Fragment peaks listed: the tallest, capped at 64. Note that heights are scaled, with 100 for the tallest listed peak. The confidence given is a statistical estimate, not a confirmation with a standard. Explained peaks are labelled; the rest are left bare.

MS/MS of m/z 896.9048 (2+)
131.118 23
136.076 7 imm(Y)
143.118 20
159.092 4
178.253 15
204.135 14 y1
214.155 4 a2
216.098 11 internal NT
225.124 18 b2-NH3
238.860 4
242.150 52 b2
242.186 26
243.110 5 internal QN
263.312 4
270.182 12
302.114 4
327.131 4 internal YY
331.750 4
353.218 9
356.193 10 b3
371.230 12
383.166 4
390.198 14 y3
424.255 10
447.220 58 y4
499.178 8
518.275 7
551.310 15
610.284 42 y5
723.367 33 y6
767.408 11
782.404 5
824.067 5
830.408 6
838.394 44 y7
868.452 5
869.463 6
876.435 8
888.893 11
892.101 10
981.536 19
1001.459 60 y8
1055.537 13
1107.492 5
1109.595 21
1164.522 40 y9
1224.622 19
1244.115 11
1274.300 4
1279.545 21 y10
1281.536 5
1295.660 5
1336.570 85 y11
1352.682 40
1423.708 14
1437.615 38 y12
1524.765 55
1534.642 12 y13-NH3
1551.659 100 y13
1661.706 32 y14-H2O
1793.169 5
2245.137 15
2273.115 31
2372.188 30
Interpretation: IQNTGDYYDLYGGEK(+57.02)
Posterior probability: 0.65
Alternatives: IQNTGDYYDLYGGE(+57.02)K 0.10
Precursor neutral mass: 1791.795 Da

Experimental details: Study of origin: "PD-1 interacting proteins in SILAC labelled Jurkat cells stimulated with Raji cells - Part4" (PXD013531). The sample is from Homo sapiens. Experimental condition: strain: Jurkat T cells with heavy-labelled Raji B cells; material: PD-1-OST affinity-purified complexes from cell lysate; extract: Strep-Tactin affinity purification. Digest: trypsin. The spectra were recorded on Orbitrap Fusion Lumos. Note that fragments of known charge are reported as if singly charged.